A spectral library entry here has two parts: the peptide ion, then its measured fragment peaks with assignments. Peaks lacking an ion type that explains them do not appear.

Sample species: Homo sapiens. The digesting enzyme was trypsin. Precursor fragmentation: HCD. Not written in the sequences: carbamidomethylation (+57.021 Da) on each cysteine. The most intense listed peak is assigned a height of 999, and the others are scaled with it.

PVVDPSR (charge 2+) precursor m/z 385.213
169.133 | 643 a2
175.119 | 94 y1
197.128 | 321 b2
296.195 | 16 b3
341.192 | 27 y3-H2O
359.203 | 999 y3
411.222 | 50 b4
474.231 | 119 y4
573.298 | 592 y5
672.366 | 278 y6
ID confidence: near certain

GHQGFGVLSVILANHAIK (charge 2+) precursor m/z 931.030
110.072 | 358 imm. H
120.081 | 104 imm. F
129.103 | 47 y1-H2O
147.113 | 75 y1
167.093 | 185 a2
195.088 | 999 b2
209.104 | 58 internal-HA
305.136 | 161 b3-H2O
306.120 | 112 b3-NH3
323.147 | 470 b3
331.234 | 83 y3
380.168 | 157 b4
436.231 | 42 internal-LANH
468.293 | 118 y4
499.241 | 108 a5
527.237 | 176 b5
582.337 | 133 y5
584.258 | 109 b6
653.374 | 135 y6
655.332 | 78 a7
683.327 | 240 b7
765.913 | 53 b15++
766.457 | 145 y7
796.411 | 133 b8
801.432 | 99 b16++
824.981 | 47 y16-H2O++
879.542 | 138 y8
964.502 | 47 b10-H2O
978.611 | 70 y9
982.513 | 53 b10
1065.643 | 220 y10
1095.597 | 68 b11
1178.728 | 235 y11
1208.682 | 50 b12
1277.797 | 47 y12
1279.719 | 69 b13
1334.819 | 179 y13
1481.887 | 54 y14
1538.910 | 173 y15
1649.946 | 58 y16-NH3
1666.967 | 44 y16
ID confidence: near certain